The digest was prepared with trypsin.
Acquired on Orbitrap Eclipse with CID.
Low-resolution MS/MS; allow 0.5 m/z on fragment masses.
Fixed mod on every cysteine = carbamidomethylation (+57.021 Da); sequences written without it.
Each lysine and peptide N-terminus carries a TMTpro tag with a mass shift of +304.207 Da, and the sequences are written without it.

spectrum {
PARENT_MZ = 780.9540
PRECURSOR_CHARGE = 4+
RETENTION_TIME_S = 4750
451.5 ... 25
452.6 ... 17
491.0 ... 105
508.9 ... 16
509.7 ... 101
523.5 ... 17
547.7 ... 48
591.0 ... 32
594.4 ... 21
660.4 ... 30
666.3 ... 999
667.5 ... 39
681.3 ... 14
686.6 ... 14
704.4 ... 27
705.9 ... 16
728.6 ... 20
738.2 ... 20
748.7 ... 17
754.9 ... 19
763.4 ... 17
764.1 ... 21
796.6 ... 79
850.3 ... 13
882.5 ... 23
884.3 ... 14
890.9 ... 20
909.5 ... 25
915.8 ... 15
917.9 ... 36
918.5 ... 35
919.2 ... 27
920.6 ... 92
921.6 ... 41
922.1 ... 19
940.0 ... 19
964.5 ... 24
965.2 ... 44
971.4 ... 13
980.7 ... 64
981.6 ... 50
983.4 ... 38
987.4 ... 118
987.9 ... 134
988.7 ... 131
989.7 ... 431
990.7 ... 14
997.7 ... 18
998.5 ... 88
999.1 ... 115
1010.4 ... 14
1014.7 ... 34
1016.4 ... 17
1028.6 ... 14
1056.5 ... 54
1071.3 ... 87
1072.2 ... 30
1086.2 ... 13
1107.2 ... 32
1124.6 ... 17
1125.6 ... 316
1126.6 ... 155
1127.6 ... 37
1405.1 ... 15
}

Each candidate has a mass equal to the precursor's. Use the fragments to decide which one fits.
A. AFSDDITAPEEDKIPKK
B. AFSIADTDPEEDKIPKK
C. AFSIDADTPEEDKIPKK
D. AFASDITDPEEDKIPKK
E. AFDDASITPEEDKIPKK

Best fit: D

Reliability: 0.99
Annotation: y9+++ 666.3 | y9-H2O++ 989.7 | b8+ 1125.6 | b8+ isotope 1126.6 | y3++ 491.0 | y9++ 998.5 | b14++ 1071.3 | b5+ 796.6 | y3+ 980.7 | y10++ 1056.5 | y3+ isotope 981.6 | b13++ 1014.7 | y1+ 451.5 | b6+ 909.5 | b3+ 594.4